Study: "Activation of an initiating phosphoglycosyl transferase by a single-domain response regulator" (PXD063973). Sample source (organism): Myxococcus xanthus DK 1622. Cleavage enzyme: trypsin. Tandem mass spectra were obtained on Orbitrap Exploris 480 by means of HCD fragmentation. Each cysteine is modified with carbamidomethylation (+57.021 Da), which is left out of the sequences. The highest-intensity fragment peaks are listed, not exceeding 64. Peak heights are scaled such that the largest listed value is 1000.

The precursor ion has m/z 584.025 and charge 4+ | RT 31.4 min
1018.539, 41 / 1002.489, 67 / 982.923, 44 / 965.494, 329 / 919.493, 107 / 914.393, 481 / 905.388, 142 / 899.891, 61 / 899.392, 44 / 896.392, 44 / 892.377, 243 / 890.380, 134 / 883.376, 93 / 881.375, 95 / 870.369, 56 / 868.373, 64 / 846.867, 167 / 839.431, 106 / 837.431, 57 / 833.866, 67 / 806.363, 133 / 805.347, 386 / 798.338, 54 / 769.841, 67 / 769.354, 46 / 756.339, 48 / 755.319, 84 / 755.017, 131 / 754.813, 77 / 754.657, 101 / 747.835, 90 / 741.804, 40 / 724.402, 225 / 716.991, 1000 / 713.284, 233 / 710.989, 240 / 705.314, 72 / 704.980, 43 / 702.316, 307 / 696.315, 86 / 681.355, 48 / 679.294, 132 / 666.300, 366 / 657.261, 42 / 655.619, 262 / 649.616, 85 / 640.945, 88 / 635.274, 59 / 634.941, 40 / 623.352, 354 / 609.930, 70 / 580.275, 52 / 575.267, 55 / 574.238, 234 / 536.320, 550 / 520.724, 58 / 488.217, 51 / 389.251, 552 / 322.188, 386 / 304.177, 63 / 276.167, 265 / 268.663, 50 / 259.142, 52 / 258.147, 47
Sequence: AILAHPEFIEGDYDTSFLTR with a calcium ion in place of two protons (+37.947 Da); the site is not settled (fairly confident)
Neutral mass: 2332.071 Da
Peak annotations:
- y2 +TR, 276.167
- y3 +L, 389.251
- y4 +F, 536.320
- y4^2, 268.663
- y5 +S, 623.352
- y6 +T, 724.402
- y7 +D, 839.431
- y8 +Y, 1002.489
- y15^2, 914.393
- y16^2 +H, 982.923
- y16^3, 655.619
- y17^3 +A, 679.294
- y18^3 +L, 716.991
- b10^2, 580.275
- b12^2 +GD, 666.300
- b13^2 +Y, 747.835
- b14^2 +D, 805.347
- b16^2 +TS, 899.392
- y2-NH3, 259.142
- y15-H2O^2, 905.388
- b15-H2O^2, 846.867
- b16-H2O^2, 890.380
- int. LAH, 322.188
- b16^2 M+1, 899.891